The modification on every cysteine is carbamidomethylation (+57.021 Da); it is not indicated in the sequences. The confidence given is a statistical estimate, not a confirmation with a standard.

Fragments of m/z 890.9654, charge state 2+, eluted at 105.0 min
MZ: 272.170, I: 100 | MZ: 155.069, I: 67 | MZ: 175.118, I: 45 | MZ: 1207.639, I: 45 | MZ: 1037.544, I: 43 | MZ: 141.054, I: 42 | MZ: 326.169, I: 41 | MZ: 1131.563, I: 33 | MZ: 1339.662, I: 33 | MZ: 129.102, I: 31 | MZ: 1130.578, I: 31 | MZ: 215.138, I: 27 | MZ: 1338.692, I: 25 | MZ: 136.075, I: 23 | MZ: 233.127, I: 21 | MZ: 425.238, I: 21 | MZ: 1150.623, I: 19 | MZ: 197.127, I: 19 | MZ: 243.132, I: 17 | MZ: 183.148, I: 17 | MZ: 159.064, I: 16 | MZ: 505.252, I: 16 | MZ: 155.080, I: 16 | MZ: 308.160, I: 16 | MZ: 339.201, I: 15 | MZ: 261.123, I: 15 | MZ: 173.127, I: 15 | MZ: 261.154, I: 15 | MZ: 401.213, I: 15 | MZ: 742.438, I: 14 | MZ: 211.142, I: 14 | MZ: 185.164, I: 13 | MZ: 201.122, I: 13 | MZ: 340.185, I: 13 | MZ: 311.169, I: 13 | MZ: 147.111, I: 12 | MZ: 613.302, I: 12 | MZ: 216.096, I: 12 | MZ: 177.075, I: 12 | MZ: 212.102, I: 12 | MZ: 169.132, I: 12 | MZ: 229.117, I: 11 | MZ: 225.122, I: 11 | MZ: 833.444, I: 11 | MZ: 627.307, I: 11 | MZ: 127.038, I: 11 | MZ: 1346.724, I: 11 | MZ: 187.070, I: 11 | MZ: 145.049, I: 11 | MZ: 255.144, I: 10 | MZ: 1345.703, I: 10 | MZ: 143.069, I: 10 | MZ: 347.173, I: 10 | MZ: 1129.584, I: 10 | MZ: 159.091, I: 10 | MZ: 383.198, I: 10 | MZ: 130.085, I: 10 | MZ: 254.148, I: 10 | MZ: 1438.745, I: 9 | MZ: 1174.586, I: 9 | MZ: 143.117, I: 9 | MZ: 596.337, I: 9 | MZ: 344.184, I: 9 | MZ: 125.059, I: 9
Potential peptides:
- ELTVMGLFGSFVVEPR, 99%
Mods: none
Molecular formula: C82H129N19O23S
Monoisotopic mass: 1779.9229 Da
Error: -3.8 ppm
Matched intensity: 38%
From protein: Plastocyanin-like domain-containing protein (NITMOv2_3660, A0A0K2GHG0)
Position in protein: 288-303
Species: Nitrospira moscoviensis
Matched peaks: 175.12 y1; 215.14 a2; 225.12 b2-H2O; 243.13 b2; 255.14 y2-NH3; 272.17 y2; 326.17 b3-H2O; 344.18 b3; 383.20 y3-H2O; 401.21 y3; 425.24 b4-H2O; 613.30 b6-H2O; 833.44 y7; 1037.54 y9; 1150.62 y10; 1207.64 y11; 1338.69 y12

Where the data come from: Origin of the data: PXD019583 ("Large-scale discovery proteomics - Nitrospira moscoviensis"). The sample is from Nitrospira moscoviensis. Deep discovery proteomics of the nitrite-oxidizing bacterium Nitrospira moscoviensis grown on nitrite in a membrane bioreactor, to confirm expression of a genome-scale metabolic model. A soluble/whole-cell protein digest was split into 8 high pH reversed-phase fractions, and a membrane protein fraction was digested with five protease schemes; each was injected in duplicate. Recorded for this sample: run type: fraction series; strain: M-1; genome: NZ_CP011801.1; material: cells; medium: NOB mineral salts medium with nitrite; setting: membrane bioreactor, steady state; extract: soluble protein fraction, high pH reversed-phase fractionated; fraction: high pH fraction 8. Enzyme: trypsin. The instrument in this experiment was Q Exactive.